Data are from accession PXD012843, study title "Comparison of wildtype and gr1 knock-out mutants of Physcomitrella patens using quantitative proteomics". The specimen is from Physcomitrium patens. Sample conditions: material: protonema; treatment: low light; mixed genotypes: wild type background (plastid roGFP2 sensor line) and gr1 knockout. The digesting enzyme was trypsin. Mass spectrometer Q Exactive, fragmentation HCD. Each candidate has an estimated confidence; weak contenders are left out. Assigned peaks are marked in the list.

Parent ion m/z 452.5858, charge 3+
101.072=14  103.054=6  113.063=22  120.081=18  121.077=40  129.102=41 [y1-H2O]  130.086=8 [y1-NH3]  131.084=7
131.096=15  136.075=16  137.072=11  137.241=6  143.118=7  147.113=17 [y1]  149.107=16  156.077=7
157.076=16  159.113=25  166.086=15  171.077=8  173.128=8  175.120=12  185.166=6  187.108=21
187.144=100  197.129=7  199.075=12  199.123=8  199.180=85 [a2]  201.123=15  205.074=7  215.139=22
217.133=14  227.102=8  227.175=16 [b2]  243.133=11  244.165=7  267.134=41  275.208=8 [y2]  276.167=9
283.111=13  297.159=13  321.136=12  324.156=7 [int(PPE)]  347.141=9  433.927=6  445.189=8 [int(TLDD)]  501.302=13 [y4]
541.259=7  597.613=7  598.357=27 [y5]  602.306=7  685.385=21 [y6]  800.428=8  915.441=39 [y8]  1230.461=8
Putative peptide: LITLDDSPPEKK 0.99
Formula: C60H102N14O21 | Theoretical neutral mass: 1354.7344 Da | Mass error: +0.9 ppm | Bond coverage: 7 of 11